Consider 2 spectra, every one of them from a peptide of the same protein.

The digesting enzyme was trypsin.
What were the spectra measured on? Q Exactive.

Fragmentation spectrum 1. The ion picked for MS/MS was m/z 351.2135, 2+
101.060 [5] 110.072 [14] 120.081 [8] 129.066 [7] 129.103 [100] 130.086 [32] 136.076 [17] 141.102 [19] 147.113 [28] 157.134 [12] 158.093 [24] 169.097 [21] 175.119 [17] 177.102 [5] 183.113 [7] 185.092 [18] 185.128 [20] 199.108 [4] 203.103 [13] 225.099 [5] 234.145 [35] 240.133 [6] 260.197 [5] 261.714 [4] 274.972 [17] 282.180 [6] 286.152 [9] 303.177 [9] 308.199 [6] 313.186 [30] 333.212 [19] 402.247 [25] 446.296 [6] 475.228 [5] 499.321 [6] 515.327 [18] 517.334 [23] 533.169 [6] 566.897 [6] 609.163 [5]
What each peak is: 129.10 (y(1)-H2O), 130.09 (y(1)-NH3), 147.11 (y(1)), 185.09 (b(2)), 234.15 (y(2)), 282.18 (PAI internal), 333.21 (y(3)), 446.30 (y(4)), 499.32 (y(5)-H2O), 517.33 (y(5))
Ranked matches:
* SPAIVSK [99%]

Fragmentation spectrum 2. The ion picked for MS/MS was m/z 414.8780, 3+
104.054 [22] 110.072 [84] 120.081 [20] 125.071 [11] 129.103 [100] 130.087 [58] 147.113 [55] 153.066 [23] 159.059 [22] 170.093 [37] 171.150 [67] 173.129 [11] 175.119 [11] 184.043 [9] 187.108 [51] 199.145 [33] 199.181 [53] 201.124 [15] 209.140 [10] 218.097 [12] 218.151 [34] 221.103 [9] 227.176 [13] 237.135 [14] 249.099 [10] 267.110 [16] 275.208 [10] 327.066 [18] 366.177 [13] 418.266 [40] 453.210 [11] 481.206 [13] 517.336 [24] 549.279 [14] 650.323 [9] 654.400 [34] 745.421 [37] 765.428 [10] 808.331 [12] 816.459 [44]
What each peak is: 104.05 (immonium M), 110.07 (immonium H), 129.10 (y(1)-H2O), 130.09 (y(1)-NH3), 147.11 (y(1)), 201.12 (y(2)-NH3), 218.10 (a(2)), 218.15 (y(2)), 366.18 (VEH internal), 418.27 (y(4)), 453.21 (EHVS internal), 481.21 (DVEH internal), 517.34 (y(5)), 654.40 (y(6)), 765.43 (y(7)-H2O), 808.33 (b(7)-NH3)
Ranked matches:
* NMDVEHVSLAK [99%]

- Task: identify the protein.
  Coenzyme A biosynthesis bifunctional protein CoaBC (coaBC, A0A0B7GVH2, Treponema phagedenis).

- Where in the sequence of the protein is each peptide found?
  SPAIVSK (20-26), NMDVEHVSLAK (69-79).

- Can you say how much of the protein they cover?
  The peptides cover 18 of the 401 residues, i.e. 4%.